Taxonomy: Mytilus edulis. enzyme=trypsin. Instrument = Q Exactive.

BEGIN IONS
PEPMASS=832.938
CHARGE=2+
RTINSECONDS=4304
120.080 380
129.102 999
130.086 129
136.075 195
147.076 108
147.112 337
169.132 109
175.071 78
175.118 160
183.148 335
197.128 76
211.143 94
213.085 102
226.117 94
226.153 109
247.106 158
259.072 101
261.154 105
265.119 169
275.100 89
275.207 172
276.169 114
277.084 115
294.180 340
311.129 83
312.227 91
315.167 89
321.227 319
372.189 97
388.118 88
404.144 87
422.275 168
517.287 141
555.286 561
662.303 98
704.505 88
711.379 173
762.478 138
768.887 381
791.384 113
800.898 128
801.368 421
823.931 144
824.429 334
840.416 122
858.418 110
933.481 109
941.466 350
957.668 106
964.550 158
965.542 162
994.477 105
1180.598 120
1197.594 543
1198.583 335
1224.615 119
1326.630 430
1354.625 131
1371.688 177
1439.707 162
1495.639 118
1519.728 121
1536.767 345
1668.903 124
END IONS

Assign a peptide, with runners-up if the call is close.
KPIEGAQTEGVGGFFK
Match confidence: 99%
Also possible: nothing close

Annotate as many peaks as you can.
120.080: immonium F
129.102: y1-H2O
130.086: y1-NH3
147.112: y1
183.148: internal PI-CO
211.143: internal PI
226.153: b2
276.169: y2-H2O
294.180: y2
321.227: b3-H2O
555.286: y5
711.379: y7
768.887: y15^2
823.931: p-H2O^2
824.429: p-NH3^2
840.416: y8
941.466: y9
994.477: b10-NH3
1197.594: y12
1224.615: b13
1326.630: y13
1371.688: b14
1439.707: y14
1519.728: y15-NH3
1536.767: y15

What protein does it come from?
VPS13A_C (MEDL_29096, A0A8S3SEC1), residues 750 to 765.

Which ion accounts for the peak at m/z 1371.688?
m/z 1371.688: b14, the first 14 residues (KPIEGAQTEGVGGF), charge 1+.